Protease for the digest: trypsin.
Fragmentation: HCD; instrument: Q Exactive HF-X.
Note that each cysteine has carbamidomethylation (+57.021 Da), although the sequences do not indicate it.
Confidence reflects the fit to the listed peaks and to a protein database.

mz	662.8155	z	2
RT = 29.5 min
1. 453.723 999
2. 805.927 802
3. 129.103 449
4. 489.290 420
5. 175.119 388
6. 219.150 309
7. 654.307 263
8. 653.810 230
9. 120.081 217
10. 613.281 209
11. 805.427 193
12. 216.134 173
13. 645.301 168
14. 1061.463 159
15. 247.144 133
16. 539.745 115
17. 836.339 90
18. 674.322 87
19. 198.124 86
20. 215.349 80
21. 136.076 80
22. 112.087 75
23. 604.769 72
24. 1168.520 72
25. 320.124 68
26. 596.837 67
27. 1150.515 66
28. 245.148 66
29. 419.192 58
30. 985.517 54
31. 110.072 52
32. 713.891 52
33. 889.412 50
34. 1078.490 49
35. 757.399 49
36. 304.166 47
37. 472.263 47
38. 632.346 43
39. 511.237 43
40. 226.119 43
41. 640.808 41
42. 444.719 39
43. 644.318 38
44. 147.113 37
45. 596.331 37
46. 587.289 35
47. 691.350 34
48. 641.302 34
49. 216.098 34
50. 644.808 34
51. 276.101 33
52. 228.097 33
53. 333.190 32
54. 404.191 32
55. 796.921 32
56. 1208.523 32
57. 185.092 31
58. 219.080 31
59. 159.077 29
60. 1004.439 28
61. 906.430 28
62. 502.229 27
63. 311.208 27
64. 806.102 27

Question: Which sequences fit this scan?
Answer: VFGDSQSDTGRR
Confidence in the match: 99%
Could also be: none found

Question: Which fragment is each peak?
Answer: y1 175.119 | y4 489.290 | y6 691.350 | y8²⁺ 453.723 | y9²⁺ 511.237 | y10 1078.490 | y10²⁺ 539.745 | y11²⁺ 613.281 | b2 247.144 | b3 304.166 | b4 419.192 | b8 836.339 | b11 1150.515 | y4-NH3 472.263 | y5-NH3 587.289 | y6-NH3 674.322 | y8-NH3 889.412 | y8-H2O²⁺ 444.719 | y9-NH3 1004.439 | y9-H2O²⁺ 502.229 | y10-NH3 1061.463 | y11-NH3 1208.523 | y11-NH3²⁺ 604.769 | a2 219.150 | precursor-H2O²⁺ 653.810 | precursor-NH3²⁺ 654.307 | internal TG 159.077 | internal SQ 216.098 | internal FGD 320.124 | immonium R-NH3 112.087 | immonium F 120.081

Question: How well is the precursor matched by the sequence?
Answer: Referenced to the computed m/z of 662.8156, the error is -0.2 ppm.

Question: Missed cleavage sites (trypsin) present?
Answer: Missed cleavages: 1; C-terminal to R11.

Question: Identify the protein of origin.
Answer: Uncharacterized protein (Esi_0103_0021, D8LCE7), residues 51 to 62.

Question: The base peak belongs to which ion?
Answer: m/z 453.723, ion y8²⁺, the last 8 residues (SQSDTGRR), charge 2+.